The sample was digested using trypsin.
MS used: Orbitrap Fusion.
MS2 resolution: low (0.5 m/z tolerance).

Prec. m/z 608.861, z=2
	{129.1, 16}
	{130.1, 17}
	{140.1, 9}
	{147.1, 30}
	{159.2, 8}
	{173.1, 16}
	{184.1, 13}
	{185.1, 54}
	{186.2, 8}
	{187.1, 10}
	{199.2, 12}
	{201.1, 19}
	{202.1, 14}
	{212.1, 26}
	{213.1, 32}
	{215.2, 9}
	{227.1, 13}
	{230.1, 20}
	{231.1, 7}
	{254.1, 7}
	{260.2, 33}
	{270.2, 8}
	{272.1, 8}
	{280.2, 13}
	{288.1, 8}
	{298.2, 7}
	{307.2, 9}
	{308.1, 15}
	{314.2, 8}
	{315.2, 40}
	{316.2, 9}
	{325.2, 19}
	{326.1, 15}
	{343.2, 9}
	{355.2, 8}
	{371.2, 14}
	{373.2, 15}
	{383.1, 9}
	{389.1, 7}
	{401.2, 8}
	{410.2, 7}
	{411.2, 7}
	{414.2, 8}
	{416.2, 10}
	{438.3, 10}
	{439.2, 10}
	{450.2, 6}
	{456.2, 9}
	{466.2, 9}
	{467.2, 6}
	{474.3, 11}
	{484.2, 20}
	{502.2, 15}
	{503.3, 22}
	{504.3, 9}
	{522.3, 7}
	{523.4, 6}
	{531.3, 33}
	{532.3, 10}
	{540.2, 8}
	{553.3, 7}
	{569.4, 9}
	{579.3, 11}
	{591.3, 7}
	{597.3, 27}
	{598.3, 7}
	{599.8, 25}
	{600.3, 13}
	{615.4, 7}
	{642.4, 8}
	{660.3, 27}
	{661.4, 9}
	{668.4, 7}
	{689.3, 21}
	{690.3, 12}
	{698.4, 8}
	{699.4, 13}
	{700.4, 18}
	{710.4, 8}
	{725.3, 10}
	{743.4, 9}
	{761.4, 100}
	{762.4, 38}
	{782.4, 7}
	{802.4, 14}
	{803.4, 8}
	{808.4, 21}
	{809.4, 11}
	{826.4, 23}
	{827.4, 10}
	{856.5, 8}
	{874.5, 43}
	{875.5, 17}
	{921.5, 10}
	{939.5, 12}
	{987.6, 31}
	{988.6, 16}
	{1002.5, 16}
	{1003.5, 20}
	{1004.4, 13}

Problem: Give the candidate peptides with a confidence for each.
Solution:
#1 QTLLTEGTILK [99%]

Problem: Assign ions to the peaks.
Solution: [(147.1, "y1"), (212.1, "b2-H2O"), (213.1, "b2-NH3"), (230.1, "b2"), (260.2, "y2"), (315.2, "a3"), (325.2, "b3-H2O"), (343.2, "b3"), (355.2, "y3-H2O"), (373.2, "y3"), (438.3, "b4-H2O"), (439.2, "b4-NH3"), (456.2, "b4"), (474.3, "y4"), (531.3, "y5"), (532.3, "y5 isotope"), (540.2, "b5-NH3"), (599.8, "precursor-H2O 2+"), (642.4, "y6-H2O"), (660.3, "y6"), (661.4, "y6 isotope"), (668.4, "b6-H2O"), (743.4, "b7 or y7-H2O"), (761.4, "y7"), (762.4, "y7 isotope"), (826.4, "b8-H2O"), (856.5, "y8-H2O"), (874.5, "y8"), (875.5, "y8 isotope"), (939.5, "b9-H2O"), (987.6, "y9"), (988.6, "y9 isotope")]